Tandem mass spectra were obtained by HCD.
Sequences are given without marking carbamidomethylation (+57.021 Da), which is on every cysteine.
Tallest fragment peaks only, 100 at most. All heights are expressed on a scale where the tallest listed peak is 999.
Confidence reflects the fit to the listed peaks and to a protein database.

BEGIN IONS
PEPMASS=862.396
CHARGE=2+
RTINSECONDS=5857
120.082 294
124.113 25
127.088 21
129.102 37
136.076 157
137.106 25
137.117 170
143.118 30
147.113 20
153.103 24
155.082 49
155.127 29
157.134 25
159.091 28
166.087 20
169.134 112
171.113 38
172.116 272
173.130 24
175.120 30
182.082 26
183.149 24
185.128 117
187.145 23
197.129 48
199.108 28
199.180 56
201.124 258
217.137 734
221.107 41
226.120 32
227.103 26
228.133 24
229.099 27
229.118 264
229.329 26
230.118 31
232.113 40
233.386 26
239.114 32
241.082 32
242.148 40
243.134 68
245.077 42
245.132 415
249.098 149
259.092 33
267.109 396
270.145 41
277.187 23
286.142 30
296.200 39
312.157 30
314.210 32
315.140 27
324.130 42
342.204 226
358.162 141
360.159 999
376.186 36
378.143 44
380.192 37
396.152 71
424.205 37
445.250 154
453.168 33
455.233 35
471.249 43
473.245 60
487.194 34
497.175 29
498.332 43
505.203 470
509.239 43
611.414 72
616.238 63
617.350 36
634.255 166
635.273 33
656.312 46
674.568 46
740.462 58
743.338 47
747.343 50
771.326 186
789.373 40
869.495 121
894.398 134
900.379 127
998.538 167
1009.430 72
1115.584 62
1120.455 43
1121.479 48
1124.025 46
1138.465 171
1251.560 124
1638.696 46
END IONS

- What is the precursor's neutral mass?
  First m/z − 1.00728, then × 2: 1722.777 Da.

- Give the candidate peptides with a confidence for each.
  MLDLLEDFLEHEGY
Confidence: high

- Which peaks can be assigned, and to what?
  {"y1": 182.082, "y4": 505.203, "y5": 634.255, "y6": 747.343, "y7": 894.398, "y8": 1009.430, "y9": 1138.465, "y10": 1251.560, "b2": 245.132, "b3": 360.159, "b4": 473.245, "b12++": 743.338, "y4-H2O": 487.194, "y5-H2O": 616.238, "y9-H2O": 1120.455, "b4-H2O": 455.233, "a2": 217.137, "a4": 445.250, "internal LD-CO": 201.124, "internal LD": 229.118, "internal EH-CO": 239.114, "internal LE": 243.134, "internal ED": 245.077, "internal EH-H2O": 249.098, "internal EH": 267.109, "internal HEG": 324.130, "internal LDL": 342.204, "internal LED": 358.162, "internal DFL": 376.186, "internal EHE-H2O": 378.143, "internal LEH": 380.192, "internal EHE": 396.152, "internal DLLE": 471.249, "internal LEHE": 509.239, "imm(F)": 120.082, "imm(Y)": 136.076}

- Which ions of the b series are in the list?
  b2, b3, b4 and b12.

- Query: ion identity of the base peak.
  The peak at m/z 360.159 is the ion b3, which here means the first 3 residues (MLD), charge 1+.

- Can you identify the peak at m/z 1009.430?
  m/z 1009.430 represents y8, namely the last 8 residues (DFLEHEGY), charge 1+.